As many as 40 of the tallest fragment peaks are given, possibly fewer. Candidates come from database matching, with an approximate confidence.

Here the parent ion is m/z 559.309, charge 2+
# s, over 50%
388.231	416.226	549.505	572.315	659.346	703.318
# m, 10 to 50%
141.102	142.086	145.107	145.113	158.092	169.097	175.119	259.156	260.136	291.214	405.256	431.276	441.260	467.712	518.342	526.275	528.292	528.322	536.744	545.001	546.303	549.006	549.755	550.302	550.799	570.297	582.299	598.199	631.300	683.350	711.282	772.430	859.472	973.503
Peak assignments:
m/z 572.315: y5
m/z 659.346: y6
m/z 528.292: b4-H2O
m/z 550.799: precursor-NH3++
m/z 431.276: a3
m/z 175.119: y1
m/z 550.302: precursor-H2O++
m/z 772.430: y7
m/z 546.303: b4
m/z 441.260: b3-H2O
m/z 158.092: y1-NH3
Top hit: [iTRAQ4plex]-NSLSPATQR - near certain
PTMs: an iTRAQ 4-plex tag on the N-terminus
Calculated monoisotopic mass: 1116.6009 Da
Bond coverage: 4 of 8
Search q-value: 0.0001
Protein: Leiomodin-1 (LMOD1, P29536)
Position in protein: 552-560

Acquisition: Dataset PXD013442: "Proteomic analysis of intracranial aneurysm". Species of origin: Homo sapiens. Recorded for this sample: material: brain vessel tissue; groups in itraq mix: control and three intracranial aneurysm subgroups (pooled). The peptides come from proteins digested with trypsin. The instrument was LTQ Orbitrap, and the fragmentation method was HCD.